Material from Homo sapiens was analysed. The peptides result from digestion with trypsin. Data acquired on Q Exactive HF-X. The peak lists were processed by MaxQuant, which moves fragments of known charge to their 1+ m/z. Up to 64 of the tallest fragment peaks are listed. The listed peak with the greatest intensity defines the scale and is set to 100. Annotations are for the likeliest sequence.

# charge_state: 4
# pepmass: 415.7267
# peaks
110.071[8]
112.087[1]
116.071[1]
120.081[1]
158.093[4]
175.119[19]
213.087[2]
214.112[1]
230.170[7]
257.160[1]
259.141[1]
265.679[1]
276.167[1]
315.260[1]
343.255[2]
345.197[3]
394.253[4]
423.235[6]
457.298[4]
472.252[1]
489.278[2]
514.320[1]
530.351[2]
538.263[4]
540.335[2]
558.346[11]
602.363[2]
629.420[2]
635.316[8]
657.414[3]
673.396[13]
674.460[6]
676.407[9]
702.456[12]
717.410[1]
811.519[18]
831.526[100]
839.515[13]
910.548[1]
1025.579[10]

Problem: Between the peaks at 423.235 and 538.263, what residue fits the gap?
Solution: The gap comes to 115.028. The residue that fits is aspartate (D), residue mass 115.027.

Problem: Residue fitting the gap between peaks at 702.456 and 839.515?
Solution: Subtraction gives 137.059, which matches the residue mass of histidine (H) (137.059).

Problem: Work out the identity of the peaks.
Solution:
y(1) +R	175.119
y(2) +T	276.167
y(3) +F	423.235
y(4) +D	538.263
y(5) +P	635.316
b(1) +[TMT6plex]-D	345.197
b(2) +K[TMT6plex]	702.456
b(3) +H	839.515
b(4) +A	910.548
b(5) +D	1025.579
y(1)-NH3	158.093
y(2)-NH3	259.141
a(2)	674.460
a(3)	811.519
H immonium	110.071
R-NH3 immonium	112.087
F immonium	120.081
tag ion	230.170

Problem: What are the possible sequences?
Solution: [TMT6plex]-DK[TMT6plex]HADPDFTR
Confidence: secure, 99%

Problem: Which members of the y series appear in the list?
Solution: y1, y2, y3, y4 and y5.

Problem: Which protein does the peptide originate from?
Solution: Inter-alpha-trypsin inhibitor heavy chain H2 (ITIH2, P19823), residues 572 to 581.

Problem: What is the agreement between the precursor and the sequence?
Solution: -0.3 ppm, based on a calculated m/z of 415.7268.

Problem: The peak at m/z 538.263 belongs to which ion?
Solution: The ion at m/z 538.263 is y(4), corresponding to the last 4 residues (DFTR), charge 1+.